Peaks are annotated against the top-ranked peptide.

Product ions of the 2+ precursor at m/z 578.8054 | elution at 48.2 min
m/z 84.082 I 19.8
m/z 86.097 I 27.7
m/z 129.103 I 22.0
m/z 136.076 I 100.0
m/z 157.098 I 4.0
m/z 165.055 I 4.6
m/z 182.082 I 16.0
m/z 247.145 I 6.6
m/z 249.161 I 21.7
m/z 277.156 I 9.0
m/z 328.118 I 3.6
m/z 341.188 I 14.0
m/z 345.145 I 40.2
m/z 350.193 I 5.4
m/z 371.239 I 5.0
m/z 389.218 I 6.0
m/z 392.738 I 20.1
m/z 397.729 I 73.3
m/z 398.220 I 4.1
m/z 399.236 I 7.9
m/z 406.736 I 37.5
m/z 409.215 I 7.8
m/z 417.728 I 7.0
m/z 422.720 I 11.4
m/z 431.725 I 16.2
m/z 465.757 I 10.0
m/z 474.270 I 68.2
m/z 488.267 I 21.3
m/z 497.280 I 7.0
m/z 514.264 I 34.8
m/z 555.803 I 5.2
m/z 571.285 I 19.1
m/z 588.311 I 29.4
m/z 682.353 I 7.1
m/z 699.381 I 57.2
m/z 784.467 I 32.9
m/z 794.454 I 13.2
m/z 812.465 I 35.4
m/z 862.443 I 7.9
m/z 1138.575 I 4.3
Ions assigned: y1 +Y = 182.082, y2 +Y = 345.145, b3 +RIE = 399.236, b4 +D = 514.264, b5 +G = 571.285, b6 +K = 699.381, b6^2 = 350.193, b7 +L = 812.465, b7^2 = 406.736, b8^2 +Y = 488.267, b6-NH3 = 682.353, b6-H2O^2 = 341.188, b7-H2O = 794.454, b7-H2O^2 = 397.729, b7-NH3^2 = 398.220, a3 = 371.239, a7 = 784.467, internal-LY-CO = 249.161, internal-LY = 277.156, immonium K-NH3 = 84.082, immonium L/I = 86.097, immonium Y = 136.076
Best match: RIEDGKLYY, confident
Chemical formula: C53H81N13O16
Monoisotopic mass: 1155.5924 Da
Mass error: +3.3 ppm
Bond coverage: 6 of 8
Protein: Sin3 histone deacetylase corepressor complex component SDS3 (SUDS3, Q9H7L9)
Taxon: Homo sapiens
Precursor neutral mass: 1155.596 Da
Residues whose order the peaks leave open: R1-E3

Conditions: Source organism: Homo sapiens. Protease digestion: not performed. MS used: orbitrap.